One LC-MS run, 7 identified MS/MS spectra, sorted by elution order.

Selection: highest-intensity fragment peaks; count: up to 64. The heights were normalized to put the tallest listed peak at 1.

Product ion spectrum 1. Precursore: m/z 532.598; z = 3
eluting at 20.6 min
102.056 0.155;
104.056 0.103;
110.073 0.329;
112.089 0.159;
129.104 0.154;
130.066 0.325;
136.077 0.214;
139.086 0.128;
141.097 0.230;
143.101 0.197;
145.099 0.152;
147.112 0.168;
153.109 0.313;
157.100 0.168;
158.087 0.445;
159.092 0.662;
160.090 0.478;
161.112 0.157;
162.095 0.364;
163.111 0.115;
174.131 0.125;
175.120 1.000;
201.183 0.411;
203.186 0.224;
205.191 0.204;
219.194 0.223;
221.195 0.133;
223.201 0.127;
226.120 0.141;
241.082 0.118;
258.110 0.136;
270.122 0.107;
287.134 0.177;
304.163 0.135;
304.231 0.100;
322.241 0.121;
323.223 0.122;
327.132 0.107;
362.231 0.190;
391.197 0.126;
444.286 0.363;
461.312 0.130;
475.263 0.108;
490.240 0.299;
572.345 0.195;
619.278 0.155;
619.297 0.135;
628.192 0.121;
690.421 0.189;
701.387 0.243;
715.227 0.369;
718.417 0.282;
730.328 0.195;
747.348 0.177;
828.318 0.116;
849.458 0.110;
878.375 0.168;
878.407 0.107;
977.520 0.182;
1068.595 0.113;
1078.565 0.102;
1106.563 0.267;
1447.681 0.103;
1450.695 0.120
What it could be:
- (itraq8)-RQEMQEWER [very high, 99%]
Peak labels:
175.120  y1
304.163  y2
490.240  y3
619.278  y4
747.348  y5
878.375  y6
461.312  b1
718.417  b3
849.458  b4
977.520  b5
1106.563  b6
287.134  y2-NH3
730.328  y5-NH3
572.345  b2-NH3
701.387  b3-NH3
690.421  a3
1078.565  a6
102.056  Imm-E
104.056  Imm-M
159.092  Imm-W

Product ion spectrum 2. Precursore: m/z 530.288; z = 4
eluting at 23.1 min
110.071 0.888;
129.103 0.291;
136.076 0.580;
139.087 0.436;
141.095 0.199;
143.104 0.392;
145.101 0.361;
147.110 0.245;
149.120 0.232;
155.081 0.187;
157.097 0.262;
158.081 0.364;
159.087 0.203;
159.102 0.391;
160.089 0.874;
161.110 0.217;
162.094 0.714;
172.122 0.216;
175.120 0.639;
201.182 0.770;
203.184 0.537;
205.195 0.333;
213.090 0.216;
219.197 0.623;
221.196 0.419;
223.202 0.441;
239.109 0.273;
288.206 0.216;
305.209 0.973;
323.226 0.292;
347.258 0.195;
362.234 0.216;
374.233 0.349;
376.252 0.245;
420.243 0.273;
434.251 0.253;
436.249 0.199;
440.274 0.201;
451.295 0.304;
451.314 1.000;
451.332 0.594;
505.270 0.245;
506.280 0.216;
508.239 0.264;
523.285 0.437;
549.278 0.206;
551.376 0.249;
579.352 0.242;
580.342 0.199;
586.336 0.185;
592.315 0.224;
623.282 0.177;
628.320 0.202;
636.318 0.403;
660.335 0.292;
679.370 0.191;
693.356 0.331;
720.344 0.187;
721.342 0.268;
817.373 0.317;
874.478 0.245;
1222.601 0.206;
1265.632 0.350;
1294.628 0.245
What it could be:
- (itraq8)-DETMRPSTAFQVK(itraq8) [high, 90%]
Peak labels:
451.314  y1
420.243  b1
549.278  b2
1222.601  b8
440.274  y5-NH3++

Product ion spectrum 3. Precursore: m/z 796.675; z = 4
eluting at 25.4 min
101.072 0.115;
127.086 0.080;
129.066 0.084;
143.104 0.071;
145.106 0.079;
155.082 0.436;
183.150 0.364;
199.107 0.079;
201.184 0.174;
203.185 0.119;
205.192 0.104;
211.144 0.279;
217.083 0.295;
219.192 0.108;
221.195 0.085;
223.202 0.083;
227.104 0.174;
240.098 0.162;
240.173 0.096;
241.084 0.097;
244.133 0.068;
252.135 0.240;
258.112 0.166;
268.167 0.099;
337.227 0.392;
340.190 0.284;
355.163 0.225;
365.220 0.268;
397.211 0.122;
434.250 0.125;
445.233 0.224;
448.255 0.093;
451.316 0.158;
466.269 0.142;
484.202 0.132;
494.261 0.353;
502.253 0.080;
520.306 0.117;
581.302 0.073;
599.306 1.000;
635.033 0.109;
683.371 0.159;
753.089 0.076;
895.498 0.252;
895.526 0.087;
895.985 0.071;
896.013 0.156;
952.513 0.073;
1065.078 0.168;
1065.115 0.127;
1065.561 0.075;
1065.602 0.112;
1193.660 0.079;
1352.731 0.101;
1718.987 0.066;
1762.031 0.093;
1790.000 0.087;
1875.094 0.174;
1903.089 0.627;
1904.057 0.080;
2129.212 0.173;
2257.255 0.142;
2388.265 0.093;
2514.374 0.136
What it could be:
- (itraq8)-EK(itraq8)ENQDRPLALPEQEQAPGPLES [very high, 99%]
Peak labels:
445.233  y4
502.253  y5
599.306  y6
434.250  b1
1352.731  b6
1718.987  b9
1790.000  b10
895.498  b10++
1903.089  b11
635.033  b11+++
2129.212  b13
1065.078  b13++
2257.255  b14
753.089  b14+++
1193.660  b15++
2514.374  b16
217.083  y2-H2O
581.302  y6-H2O
1875.094  a11
252.135  int. PGP
268.167  int. GPL
340.190  int. LPE
355.163  int. PEQ
365.220  int. PGPL
397.211  int. GPLE
494.261  int. PGPLE
101.072  Imm-Q

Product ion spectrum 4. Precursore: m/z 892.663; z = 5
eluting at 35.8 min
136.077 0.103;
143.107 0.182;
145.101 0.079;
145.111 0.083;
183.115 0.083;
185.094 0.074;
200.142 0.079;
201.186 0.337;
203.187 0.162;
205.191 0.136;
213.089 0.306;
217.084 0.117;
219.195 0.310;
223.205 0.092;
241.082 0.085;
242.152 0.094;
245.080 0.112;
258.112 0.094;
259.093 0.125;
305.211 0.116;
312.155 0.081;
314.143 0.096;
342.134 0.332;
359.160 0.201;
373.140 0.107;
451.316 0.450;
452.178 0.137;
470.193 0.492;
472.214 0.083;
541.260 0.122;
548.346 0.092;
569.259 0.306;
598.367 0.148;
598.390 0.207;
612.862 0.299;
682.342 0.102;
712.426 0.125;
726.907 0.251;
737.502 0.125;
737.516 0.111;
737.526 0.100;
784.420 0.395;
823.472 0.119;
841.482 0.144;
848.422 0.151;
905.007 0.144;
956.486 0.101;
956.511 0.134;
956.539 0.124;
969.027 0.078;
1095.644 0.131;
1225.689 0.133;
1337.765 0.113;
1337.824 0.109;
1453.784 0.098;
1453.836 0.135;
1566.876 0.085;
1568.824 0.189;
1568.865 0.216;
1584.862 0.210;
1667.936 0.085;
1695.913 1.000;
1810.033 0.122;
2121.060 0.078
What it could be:
- (itraq8)-K(itraq8)AGTEELDDQIQANLPDEQVLSEEEIDENFK(itraq8) [high, 90%]
Peak labels:
451.316  y1
598.390  y2
712.426  y3
841.482  y4
956.511  y5
737.516  b1
1095.644  b5
612.862  b6++
1337.765  b7
726.907  b8++
784.420  b9++
1695.913  b10
905.007  b11++
969.027  b12++
823.472  y4-H2O
359.160  int. AGTE
470.193  int. PDEQ
569.259  int. PDEQV
682.342  int. PDEQVL

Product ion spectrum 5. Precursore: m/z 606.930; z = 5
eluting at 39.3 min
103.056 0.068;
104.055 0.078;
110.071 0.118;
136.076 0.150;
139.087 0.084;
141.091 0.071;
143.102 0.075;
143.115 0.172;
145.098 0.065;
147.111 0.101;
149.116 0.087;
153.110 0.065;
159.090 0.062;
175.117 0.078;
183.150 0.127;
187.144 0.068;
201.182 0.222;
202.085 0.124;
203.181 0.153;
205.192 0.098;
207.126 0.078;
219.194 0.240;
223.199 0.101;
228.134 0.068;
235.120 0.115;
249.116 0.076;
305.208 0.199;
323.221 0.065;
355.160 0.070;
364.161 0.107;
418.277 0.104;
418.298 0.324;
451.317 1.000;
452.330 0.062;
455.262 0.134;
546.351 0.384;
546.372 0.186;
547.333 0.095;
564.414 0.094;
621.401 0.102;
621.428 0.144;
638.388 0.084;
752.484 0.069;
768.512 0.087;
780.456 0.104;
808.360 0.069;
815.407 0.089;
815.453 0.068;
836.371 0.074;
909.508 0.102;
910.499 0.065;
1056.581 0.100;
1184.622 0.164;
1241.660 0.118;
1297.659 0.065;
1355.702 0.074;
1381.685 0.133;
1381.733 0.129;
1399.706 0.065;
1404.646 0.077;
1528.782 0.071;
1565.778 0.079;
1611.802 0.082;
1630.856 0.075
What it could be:
- (itraq8)-LQPHEFQGGTFTISNLGMFGIK(itraq8) [high, 90%]
Peak labels:
451.317  y1
621.428  y3
418.298  b1
546.351  b2
780.456  b4
909.508  b5
455.262  b5++
1056.581  b6
1184.622  b7
1241.660  b8
1399.706  b10
1381.733  b10-H2O
1528.782  b11-H2O
815.407  b12-H2O++
364.161  int. PHE
104.055  Imm-M
110.071  Imm-H

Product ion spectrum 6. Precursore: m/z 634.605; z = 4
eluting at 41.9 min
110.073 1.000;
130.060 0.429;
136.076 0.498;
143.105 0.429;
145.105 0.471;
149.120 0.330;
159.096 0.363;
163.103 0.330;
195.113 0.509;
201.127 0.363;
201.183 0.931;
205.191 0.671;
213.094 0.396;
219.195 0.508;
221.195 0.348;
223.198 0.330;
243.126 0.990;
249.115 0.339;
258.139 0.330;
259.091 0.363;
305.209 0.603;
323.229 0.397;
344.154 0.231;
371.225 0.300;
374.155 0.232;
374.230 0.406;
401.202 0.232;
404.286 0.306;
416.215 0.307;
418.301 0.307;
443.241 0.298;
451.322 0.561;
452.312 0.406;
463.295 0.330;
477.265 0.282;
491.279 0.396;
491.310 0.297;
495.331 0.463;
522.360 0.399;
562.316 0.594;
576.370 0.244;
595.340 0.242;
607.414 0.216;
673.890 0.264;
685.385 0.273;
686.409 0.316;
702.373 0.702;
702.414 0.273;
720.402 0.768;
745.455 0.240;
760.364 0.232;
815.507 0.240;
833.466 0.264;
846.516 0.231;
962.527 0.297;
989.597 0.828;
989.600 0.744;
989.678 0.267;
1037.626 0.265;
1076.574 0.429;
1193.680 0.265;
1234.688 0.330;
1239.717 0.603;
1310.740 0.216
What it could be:
- (itraq8)-WAASLENLLEDPEGVK(itraq8)R [high, 90%]
Peak labels:
607.414  y2
989.600  y6
673.890  y9++
720.402  b4
833.466  b5
962.527  b6
1076.574  b7
463.295  a1

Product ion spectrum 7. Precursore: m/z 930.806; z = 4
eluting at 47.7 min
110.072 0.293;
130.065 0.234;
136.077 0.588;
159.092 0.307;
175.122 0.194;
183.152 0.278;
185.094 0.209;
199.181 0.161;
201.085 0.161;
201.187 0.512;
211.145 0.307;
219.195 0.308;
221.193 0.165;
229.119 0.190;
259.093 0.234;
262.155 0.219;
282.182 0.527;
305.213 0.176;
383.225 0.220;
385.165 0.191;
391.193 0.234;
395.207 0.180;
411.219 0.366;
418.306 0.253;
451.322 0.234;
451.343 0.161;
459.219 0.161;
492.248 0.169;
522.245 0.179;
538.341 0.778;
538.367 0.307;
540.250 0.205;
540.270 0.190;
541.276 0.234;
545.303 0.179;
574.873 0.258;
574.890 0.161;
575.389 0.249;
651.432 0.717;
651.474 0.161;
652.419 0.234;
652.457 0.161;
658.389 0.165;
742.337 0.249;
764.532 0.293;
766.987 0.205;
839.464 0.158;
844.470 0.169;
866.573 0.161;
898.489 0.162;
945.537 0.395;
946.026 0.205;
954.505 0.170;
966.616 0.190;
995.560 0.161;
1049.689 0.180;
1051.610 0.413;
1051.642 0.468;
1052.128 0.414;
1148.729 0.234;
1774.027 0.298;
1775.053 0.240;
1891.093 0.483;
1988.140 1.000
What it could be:
- (itraq8)-LAQK(itraq8)VPTADLEDVLPLAEEITTILSK(itraq8) [high, 90%]
Peak labels:
451.322  y1
538.341  y2
651.432  y3
764.532  y4
966.616  y6
1049.689  b4
574.890  b5++
1775.053  b11
945.537  b12++
1051.610  b14++
282.182  int. PLA
540.270  int. PLAEE
305.213  cleaved tag

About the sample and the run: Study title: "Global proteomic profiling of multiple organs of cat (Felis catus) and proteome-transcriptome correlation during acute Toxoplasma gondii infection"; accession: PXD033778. The sample analysed here came from Felis catus. Recorded for this sample: time: 7 days post-infection. The protease here was trypsin. What were the spectra measured on? TripleTOF 5600.